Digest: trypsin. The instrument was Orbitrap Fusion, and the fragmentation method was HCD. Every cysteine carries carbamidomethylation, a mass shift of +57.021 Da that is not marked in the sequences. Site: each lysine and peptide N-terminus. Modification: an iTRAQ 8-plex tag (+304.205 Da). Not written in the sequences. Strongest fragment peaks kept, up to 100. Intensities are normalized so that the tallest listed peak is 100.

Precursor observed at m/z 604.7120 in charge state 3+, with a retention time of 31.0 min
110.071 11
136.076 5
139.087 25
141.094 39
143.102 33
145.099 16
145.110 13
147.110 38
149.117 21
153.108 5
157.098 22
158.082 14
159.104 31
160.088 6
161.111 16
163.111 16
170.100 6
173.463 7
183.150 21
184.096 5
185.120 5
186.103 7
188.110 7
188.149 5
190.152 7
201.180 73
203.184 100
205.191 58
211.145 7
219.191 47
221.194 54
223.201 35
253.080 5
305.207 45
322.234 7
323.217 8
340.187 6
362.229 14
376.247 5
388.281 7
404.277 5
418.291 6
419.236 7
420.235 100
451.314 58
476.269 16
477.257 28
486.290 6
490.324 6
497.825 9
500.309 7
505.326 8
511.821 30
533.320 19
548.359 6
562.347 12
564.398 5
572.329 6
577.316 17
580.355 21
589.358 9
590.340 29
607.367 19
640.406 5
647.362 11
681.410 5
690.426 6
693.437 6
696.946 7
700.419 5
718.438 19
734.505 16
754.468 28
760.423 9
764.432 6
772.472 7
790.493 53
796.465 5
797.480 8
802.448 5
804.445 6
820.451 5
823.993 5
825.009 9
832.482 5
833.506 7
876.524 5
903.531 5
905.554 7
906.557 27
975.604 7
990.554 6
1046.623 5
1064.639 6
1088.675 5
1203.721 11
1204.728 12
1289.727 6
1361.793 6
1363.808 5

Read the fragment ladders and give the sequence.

With a charge of 3+, the precursor at m/z 604.7120 amounts to 1811.114 Da as a neutral molecule.

The y-ion series, read from the C-terminus, with a start of 19.018 (water plus a proton):
y1 451.314: +432.296 = K(+304.21)
y2 580.355: +129.041 = E
y3 693.437: +113.082 = L/I
y4 790.493: +97.056 = P
Mass difference, last y ion to MH+: 1021.63 = a gap, left open

Beginning at a proton (1.007), read the b ions from the N-terminus:
b1 420.235: +419.228 = D with the terminal +304.21
b2 533.320: +113.085 = L/I
b3 590.340: +57.020 = G

The complement of y 790.493 lies 432.30 from b 590.340: K(+304.21)

Spectrum assigned to DIGKPIEK (calc. 1811.128 Da). The ladders do not distinguish L from I.

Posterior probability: 0.99
Peak assignments:
305.207 tag ion
420.235 b_1
451.314 y_1
505.326 a_2
511.821 b_4^2
533.320 b_2
562.347 a_3
572.329 b_3-H2O
580.355 y_2
590.340 b_3
640.406 y_6^2
681.410 b_7^2
693.437 y_3
696.946 y_7^2
772.472 y_4-H2O
790.493 y_4
906.557 precursor^2